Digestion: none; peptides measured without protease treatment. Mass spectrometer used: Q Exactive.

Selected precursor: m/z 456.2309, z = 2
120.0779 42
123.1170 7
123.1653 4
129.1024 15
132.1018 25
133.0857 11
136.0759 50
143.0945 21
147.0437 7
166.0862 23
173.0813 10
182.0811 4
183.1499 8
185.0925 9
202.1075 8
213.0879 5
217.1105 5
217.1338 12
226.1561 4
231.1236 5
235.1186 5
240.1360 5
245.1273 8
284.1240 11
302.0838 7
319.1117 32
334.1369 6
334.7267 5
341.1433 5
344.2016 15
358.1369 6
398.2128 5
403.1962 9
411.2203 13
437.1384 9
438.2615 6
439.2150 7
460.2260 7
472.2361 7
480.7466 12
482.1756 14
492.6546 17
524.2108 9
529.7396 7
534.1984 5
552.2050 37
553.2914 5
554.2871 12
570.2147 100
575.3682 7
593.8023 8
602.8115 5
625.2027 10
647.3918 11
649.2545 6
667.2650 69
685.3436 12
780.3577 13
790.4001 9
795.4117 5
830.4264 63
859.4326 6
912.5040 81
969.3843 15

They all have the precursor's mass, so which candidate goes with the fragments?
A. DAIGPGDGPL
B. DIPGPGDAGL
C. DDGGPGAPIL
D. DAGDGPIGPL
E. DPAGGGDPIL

(E)

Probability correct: 0.99
Matched peaks: 132.1018 y1 | 213.0879 b2 | 284.1240 b3 | 341.1433 b4 | 570.2147 b7 | 667.2650 b8 | 780.3577 b9 | 553.2914 y6-18 | 552.2050 b7-18 | 649.2545 b8-18 | 185.0925 a2